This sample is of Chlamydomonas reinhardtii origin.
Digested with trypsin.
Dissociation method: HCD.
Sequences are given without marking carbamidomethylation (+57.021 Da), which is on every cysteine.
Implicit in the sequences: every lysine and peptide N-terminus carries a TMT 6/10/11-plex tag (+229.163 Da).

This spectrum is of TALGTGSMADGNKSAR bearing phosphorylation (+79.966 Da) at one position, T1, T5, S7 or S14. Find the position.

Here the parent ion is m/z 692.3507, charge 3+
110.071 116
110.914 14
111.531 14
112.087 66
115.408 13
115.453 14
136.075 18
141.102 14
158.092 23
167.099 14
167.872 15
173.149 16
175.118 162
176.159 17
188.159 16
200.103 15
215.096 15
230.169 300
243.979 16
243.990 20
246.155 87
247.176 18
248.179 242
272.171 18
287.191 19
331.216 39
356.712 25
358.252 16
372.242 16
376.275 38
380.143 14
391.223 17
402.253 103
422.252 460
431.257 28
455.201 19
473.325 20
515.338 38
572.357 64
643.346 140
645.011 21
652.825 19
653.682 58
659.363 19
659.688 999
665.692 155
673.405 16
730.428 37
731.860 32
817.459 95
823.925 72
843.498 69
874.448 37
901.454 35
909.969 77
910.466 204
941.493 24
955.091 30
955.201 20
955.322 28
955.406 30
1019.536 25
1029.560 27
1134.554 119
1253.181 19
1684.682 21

The assignment to S14 agrees with b7 at 817.459, b9 at 1019.536 and b10 at 1134.554, while the assignment to S7 does not. Judged by b6 at 730.428, b7 at 817.459 and b10 at 1134.554, the fit is to S14 and not to T5. The ions b2 at 402.253, b7 at 817.459 and b10 at 1134.554 fit S14 and not T1. S14 is the modified position, so the peptide reads TALGTGSMADGNKS[Phospho]AR.

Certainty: 0.99
Annotation:
* 112.087 = immonium R-NH3
* 158.092 = y1-NH3
* 175.118 = y1
* 230.169 = cleaved tag
* 246.155 = y2
* 331.216 = b1
* 402.253 = b2
* 422.252 = y6-H3PO4 2+
* 515.338 = b3
* 572.357 = b4
* 652.825 = y11-H3PO4 2+
* 659.688 = prec-H3PO4 3+
* 673.405 = b5
* 730.428 = b6
* 731.860 = y13-H3PO4 2+
* 817.459 = b7
* 823.925 = y15-H3PO4 2+
* 843.498 = y6-H3PO4
* 1019.536 = b9
* 1029.560 = y8-H3PO4
* 1134.554 = b10